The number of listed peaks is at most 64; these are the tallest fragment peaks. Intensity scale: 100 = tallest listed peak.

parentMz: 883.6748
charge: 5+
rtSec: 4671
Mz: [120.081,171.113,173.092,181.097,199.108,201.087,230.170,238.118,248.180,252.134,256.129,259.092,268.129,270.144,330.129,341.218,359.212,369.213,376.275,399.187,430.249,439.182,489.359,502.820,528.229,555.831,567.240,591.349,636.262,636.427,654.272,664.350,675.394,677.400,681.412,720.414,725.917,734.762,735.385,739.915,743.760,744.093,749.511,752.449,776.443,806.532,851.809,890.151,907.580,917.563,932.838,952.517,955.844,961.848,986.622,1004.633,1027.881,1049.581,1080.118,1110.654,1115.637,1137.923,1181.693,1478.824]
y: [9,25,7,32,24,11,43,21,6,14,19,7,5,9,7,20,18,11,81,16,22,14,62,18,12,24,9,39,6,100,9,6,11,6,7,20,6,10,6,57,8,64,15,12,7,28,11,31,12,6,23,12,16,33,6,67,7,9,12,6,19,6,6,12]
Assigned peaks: 376.28 is y1+ +K(+229.16) | 489.36 is y2+ +L | 636.43 is y3+ +F | 749.51 is y4+ +I | 806.53 is y5+ +G | 907.58 is y6+ +T | 1004.63 is y7+ +P | 502.82 is y7++ | 359.21 is b1+ +(+229.16)-E | 430.25 is b2+ +A | 1110.65 is b6+ | 555.83 is b6++ | 1181.69 is b7+ +A | 591.35 is b7++ | 675.39 is b9++ +PA | 1478.82 is b10+ +E | 739.92 is b10++ | 677.40 is b13+++ +PPK(+229.16) | 1080.12 is b14++ +E | 720.41 is b14+++ | 1115.64 is b15++ +A | 744.09 is b15+++ | 776.44 is b16+++ +P | 851.81 is b18+++ +PE | 890.15 is b19+++ +D | 932.84 is b20+++ +Q | 961.85 is b21+++ +S | 1027.88 is b23+++ +PT | 986.62 is y7-H2O+ | 171.11 is internal-GI | 173.09 is internal-TA | 181.10 is internal-PT-H2O | 199.11 is internal-PT | 201.09 is internal-EA | 238.12 is internal-PTG-H2O | 252.13 is internal-PTA-H2O | 256.13 is internal-PTG | 259.09 is internal-EE | 270.14 is internal-PTA | 330.13 is internal-AEE | 369.21 is internal-PTGI | 399.19 is internal-PTAE | 439.18 is internal-PPED | 528.23 is internal-PTAEE | 567.24 is internal-PPEDQ | 654.27 is internal-PPEDQS | 681.41 is internal-PPK(+229.16)E | 752.45 is internal-PPK(+229.16)EA | 120.08 is Imm-F | 230.17 is intact tag
Plausible peptides: {"(+229.16)-EAPPK(+229.16)EAPAEPPK(+229.16)EAPPEDQSPTAEEPTGIFLK(+229.16)": "99%"}
Elemental formula: C188[13C]16H321N41[15N]4O62 | Precursor mass error: -8.8 ppm | Share of listed intensity explained: 90% | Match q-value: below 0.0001 | Source protein: Myosin-binding protein C, fast-type (MYBPC2, A0A9L0SFH1) | Protein's organism: Equus caballus | Measured neutral mass: 4413.338 Da

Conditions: Biological source: Equus caballus. Protease for the digest: trypsin. Spectrometer: Q Exactive HF.